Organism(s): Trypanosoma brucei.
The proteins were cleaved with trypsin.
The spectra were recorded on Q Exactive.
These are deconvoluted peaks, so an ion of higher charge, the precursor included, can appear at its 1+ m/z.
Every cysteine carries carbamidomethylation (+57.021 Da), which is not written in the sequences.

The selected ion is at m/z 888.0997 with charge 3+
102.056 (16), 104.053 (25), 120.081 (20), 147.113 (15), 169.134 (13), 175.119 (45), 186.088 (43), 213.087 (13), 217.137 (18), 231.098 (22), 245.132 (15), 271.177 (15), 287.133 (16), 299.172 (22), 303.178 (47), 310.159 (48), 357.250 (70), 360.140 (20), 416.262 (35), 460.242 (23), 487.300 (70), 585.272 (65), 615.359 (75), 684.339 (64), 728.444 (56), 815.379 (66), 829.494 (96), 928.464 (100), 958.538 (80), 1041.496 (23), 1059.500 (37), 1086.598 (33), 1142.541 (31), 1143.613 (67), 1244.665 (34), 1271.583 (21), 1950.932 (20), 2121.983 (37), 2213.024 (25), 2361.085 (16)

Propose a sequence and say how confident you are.
* TEK(bio)VMIMTEETGQETLQALQR (confidence 90%)

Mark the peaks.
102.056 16 imm. E
104.053 25 imm. M
120.081 20 unassigned
147.113 15 unassigned
169.134 13 unassigned
175.119 45 y1
186.088 43 GQ internal
213.087 13 b2-H2O
217.137 18 MI-CO internal
231.098 22 b2
245.132 15 MI internal
271.177 15 unassigned
287.133 16 TGQ internal
299.172 22 unassigned
303.178 47 y2
310.159 48 unassigned
357.250 70 unassigned
360.140 20 TEE internal
416.262 35 y3
460.242 23 unassigned
487.300 70 y4
585.272 65 b3
615.359 75 y5
684.339 64 b4
728.444 56 y6
815.379 66 b5
829.494 96 y7
928.464 100 b6
958.538 80 y8
1041.496 23 b7-H2O
1059.500 37 b7
1086.598 33 y9
1142.541 31 b8-H2O
1143.613 67 y10
1244.665 34 y11
1271.583 21 b9-H2O
1950.932 20 unassigned
2121.983 37 unassigned
2213.024 25 unassigned
2361.085 16 unassigned